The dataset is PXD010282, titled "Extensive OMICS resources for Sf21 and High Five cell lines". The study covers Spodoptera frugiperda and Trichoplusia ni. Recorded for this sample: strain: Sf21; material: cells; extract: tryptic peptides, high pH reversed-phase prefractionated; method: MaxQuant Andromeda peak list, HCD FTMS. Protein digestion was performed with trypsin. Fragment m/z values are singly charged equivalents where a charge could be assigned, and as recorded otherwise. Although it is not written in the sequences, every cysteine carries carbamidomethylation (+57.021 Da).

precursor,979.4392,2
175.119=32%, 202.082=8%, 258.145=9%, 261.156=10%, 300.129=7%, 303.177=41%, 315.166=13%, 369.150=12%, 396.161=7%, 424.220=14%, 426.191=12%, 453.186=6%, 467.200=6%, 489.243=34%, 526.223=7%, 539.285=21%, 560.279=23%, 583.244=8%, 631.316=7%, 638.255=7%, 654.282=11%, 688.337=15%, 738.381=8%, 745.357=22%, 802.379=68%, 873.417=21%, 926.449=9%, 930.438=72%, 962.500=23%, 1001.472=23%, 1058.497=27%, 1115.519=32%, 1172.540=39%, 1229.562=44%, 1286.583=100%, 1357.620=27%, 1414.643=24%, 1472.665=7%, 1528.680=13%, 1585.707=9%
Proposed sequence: N(deam)GLSGGGGAGGGGGAGAGGGAAGEGAR (prob. 95%)
Theoretical neutral mass: 1956.8634 Da | Bond coverage: 20 of 26 | Protein: RNA-binding protein FXR1 isoform X1 (LOC118269983, A0A9R0D685) | Position in protein: 536-562 | Taxon: Spodoptera frugiperda | Observed mass: 1956.864 Da
Annotated peaks:
175.119=32% = y1, 202.082=8% = internal-SGG, 258.145=9% = a3, 261.156=10% = ?, 300.129=7% = ?, 303.177=41% = y3, 315.166=13% = internal-GLSG, 369.150=12% = ?, 396.161=7% = ?, 424.220=14% = ?, 426.191=12% = ?, 453.186=6% = ?, 467.200=6% = ?, 489.243=34% = y5, 526.223=7% = b7-H2O, 539.285=21% = ?, 560.279=23% = y6, 583.244=8% = b8-H2O, 631.316=7% = y7, 638.255=7% = ?, 654.282=11% = b9-H2O, 688.337=15% = y8, 738.381=8% = ?, 745.357=22% = y9, 802.379=68% = y10, 873.417=21% = y11, 926.449=9% = ?, 930.438=72% = y12, 962.500=23% = ?, 1001.472=23% = y13, 1058.497=27% = y14, 1115.519=32% = y15, 1172.540=39% = y16, 1229.562=44% = y17, 1286.583=100% = y18, 1357.620=27% = y19, 1414.643=24% = y20, 1472.665=7% = ?, 1528.680=13% = y22, 1585.707=9% = y23